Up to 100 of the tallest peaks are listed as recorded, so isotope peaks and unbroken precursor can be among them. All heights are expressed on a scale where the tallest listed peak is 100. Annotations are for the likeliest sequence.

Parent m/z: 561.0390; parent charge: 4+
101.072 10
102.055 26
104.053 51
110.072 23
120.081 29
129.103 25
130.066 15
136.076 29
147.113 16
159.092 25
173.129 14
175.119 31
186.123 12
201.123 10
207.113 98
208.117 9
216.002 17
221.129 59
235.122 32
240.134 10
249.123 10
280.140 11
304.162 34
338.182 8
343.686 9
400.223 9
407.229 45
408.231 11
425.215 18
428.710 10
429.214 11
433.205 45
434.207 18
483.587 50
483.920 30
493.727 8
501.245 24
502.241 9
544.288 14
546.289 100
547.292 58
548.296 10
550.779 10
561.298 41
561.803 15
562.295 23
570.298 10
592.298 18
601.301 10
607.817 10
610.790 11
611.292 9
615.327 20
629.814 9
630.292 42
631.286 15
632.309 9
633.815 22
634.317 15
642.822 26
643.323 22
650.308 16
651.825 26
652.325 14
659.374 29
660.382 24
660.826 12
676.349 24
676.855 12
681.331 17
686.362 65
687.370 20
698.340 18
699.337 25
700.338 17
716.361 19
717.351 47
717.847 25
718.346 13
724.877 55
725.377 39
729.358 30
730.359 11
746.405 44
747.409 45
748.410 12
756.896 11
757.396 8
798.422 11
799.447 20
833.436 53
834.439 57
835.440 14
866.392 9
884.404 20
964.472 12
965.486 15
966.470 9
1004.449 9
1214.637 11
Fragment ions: 175.119 -> y1 +R, 338.182 -> y2 +Y, 501.245 -> y3 +Y, 630.292 -> y4 +E, 729.358 -> y5 +V, 186.123 -> b3^2+ +TRL, 550.779 -> b9^2+, 601.301 -> b10^2+ +T, 651.825 -> b11^2+ +T, 756.896 -> b13^2+ +PL, 717.351 -> b6-17, 592.298 -> b10-18^2+, 642.822 -> b11-18^2+, 101.072 -> immonium Q, 102.055 -> immonium E, 110.072 -> immonium H, 136.076 -> immonium Y, 643.323 -> b11-18^2+ 13C, 652.325 -> b11^2+ 13C, 730.359 -> y5 13C, 757.396 -> b13^2+ 13C
Rank 1: TRLEAYHTQTTPLVEYYR
Confidence in the match: firm, 99%
Modifications: none
Chemical formula: C101H153N27O31
Monoisotopic mass: 2240.1226 Da
Explained intensity: 19%
Cleavages seen: 9 of 17
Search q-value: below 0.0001
Organism: Mus musculus
Observed mass: 2240.127 Da
Probably co-isolated: SFPHAGTWLAAHPYK, 3+, precursor 561.62. Ions: 147.113 -> y1, 407.229 -> y3, 544.288 -> y4, 615.327 -> y5, 686.362 -> y6, 799.447 -> y7, 884.404 -> b8, 1214.637 -> y11

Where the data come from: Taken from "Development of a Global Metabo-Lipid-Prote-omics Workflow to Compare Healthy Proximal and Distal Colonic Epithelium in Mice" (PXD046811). This sample is of Mus musculus origin. The sample: genotype: wild type; health: healthy. Enzymatic digestion was performed using trypsin. MS instrument: Q Exactive HF-X | fragmentation: HCD.